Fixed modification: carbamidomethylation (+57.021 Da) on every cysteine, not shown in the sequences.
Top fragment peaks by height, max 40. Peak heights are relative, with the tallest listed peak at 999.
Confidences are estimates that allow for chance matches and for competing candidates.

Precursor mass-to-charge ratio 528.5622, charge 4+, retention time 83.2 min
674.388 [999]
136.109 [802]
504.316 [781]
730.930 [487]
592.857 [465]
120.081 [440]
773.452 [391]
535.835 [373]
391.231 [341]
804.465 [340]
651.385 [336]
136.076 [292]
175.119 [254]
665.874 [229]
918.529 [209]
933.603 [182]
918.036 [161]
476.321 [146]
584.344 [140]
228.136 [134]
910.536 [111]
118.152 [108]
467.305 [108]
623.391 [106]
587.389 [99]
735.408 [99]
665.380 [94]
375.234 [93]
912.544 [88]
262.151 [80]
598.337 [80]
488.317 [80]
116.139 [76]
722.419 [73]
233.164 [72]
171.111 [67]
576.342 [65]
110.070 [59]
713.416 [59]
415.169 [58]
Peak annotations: y1 +R 175.119; y2 +S 262.151; y3 +I 375.234; y4 +L 488.317; y5 +V 587.389; y7 +GE 773.452; y8 +K(me2+4) 933.603; y8(2+) 467.305; y9(2+) +H 535.835; y10(2+) +N 592.857; y11(2+) +Y 674.388; y12(2+) +I 730.930; y13(2+) +F 804.465; y16(2+) +GGL 918.036; b4 391.231; b5 +L 504.316; b6 +F 651.385; y10-NH3(2+) 584.344; y11-H2O(2+) 665.380; y11-NH3(2+) 665.874; y12-NH3(2+) 722.419; a1 136.109; a5 476.321; a6 623.391; internal IG 171.111; internal IGG 228.136; immonium H 110.070; immonium F 120.081; immonium Y 136.076; y16(2+) M+1 918.529
Putative IDs:
* (me2+4)-MIGGLFIYNHK(me2+4)GEVLISR | 90%
Modifications: a deuterated dimethyl label on the N-terminus and a deuterated dimethyl label on K11
Molecular formula: C98H151[2H]8N25O24S
Precursor error: -0.7 ppm
Share of listed intensity explained: 91%
Bond coverage: 14 of 17
Taxon: Mus musculus
Stretches of unproven order: M1-I2, G12-E13

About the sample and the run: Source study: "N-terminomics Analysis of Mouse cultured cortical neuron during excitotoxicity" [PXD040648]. Source organism: Mus musculus. The sample: strain: C57BL/6; material: primary cortical neurons (embryonic, 7 days in vitro); medium: neurobasal medium with B27; extract: N-terminal peptide enrichment (TAILS); fraction: fraction 2. Proteolytic enzyme: trypsin. Setup: LTQ Orbitrap, HCD.